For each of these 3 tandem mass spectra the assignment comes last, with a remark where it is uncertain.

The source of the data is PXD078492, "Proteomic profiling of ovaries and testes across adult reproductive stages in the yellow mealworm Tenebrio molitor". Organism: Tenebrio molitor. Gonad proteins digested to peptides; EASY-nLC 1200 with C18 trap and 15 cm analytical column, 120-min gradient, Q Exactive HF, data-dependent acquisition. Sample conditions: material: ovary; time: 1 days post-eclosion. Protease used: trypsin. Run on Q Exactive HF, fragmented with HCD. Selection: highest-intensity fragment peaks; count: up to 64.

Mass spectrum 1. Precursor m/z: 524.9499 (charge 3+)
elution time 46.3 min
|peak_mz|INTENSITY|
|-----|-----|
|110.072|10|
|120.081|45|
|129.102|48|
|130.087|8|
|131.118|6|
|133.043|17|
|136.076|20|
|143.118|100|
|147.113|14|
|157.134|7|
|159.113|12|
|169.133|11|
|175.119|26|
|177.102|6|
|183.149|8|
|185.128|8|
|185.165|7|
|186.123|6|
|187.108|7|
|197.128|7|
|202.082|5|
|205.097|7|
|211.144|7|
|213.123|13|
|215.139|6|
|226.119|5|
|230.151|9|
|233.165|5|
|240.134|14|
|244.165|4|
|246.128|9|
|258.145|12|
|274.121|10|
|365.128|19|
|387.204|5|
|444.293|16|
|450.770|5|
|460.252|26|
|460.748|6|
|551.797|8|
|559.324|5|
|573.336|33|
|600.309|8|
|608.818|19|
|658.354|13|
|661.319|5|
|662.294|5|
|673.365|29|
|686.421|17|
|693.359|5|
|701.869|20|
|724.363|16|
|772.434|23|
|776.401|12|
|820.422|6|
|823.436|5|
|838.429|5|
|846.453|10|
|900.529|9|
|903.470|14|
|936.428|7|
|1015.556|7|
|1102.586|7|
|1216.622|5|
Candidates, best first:
1. [+57.0215]-ISVNSDKVNDAVVR (prob. 80%)
Assigned peaks:
mz,ion
143.12,a1
159.11,int(SV-CO)
175.12,y1
187.11,int(SV)
202.08,int(NS)
230.15,a2
240.13,b2-H2O
258.15,b2
444.29,y4
450.77,y8²⁺
551.80,y10²⁺
559.32,y5
600.31,y11-NH3²⁺
608.82,y11²⁺
658.35,y12²⁺
673.37,y6
693.36,y13-NH3²⁺
701.87,y13²⁺
772.43,y7
900.53,y8
1015.56,y9
1102.59,y10
1216.62,y11

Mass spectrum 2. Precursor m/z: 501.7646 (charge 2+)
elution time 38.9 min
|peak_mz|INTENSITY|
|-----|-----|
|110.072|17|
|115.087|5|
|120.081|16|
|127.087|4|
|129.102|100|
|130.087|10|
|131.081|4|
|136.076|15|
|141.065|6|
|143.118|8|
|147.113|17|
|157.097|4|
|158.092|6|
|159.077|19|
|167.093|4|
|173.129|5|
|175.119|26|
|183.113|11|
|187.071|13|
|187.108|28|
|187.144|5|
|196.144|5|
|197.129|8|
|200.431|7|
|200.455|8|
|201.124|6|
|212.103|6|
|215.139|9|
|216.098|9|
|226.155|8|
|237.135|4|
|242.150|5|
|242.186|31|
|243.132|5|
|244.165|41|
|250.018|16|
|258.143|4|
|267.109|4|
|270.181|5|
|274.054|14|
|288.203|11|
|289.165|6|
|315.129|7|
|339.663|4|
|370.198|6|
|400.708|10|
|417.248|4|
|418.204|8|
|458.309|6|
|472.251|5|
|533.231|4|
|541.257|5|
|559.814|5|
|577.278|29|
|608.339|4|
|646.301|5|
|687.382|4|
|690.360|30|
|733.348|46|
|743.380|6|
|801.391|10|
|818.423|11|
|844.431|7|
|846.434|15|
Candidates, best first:
1. [+57.0215]-VLSIDENR (prob. 85%)
Theoretical neutral mass: 1001.5142 Da
Precursor mass error: +0.5 ppm
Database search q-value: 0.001
Protein: Uncharacterized protein (GEV33_011200, A0A8J6HC23)
Protein positions: 1263-1270
Protein's organism: Tenebrio molitor
Assigned peaks:
mz,ion
129.10,a1
157.10,b1
158.09,y1-NH3
175.12,y1
242.19,a2
270.18,b2
289.17,y2
418.20,y3
533.23,y4
733.35,y6
846.43,y7

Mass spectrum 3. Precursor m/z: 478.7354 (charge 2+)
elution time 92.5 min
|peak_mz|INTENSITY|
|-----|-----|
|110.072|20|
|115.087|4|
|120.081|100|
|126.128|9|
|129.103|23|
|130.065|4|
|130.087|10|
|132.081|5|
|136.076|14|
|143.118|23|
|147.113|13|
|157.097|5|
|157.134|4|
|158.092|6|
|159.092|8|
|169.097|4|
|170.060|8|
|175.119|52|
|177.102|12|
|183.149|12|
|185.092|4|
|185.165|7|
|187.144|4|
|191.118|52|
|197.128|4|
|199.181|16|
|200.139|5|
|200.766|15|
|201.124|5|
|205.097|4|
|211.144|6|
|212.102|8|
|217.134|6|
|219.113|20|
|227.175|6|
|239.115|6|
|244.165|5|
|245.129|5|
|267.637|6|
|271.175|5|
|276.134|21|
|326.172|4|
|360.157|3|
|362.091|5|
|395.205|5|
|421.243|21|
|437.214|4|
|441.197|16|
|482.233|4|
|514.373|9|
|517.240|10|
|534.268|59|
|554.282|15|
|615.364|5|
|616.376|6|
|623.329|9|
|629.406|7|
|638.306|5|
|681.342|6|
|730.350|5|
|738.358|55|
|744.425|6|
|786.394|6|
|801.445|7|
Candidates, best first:
1. AFGFPFDR (prob. 98%)
Theoretical neutral mass: 955.4552 Da
Precursor mass error: +1.1 ppm
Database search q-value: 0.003
Protein: Uncharacterized protein (GEV33_011200, A0A8J6HC23)
Protein positions: 1388-1395
Protein's organism: Tenebrio molitor
Assigned peaks:
mz,ion
120.08,imm F
158.09,y1-NH3
175.12,y1
177.10,int(FG-CO)
191.12,a2
205.10,int(FG)
217.13,int(FP-CO)
219.11,b2
245.13,int(FP)
267.64,y4²⁺
276.13,b3
360.16,int(PFD)
437.21,y3
517.24,y4-NH3
534.27,y4
681.34,y5
738.36,y6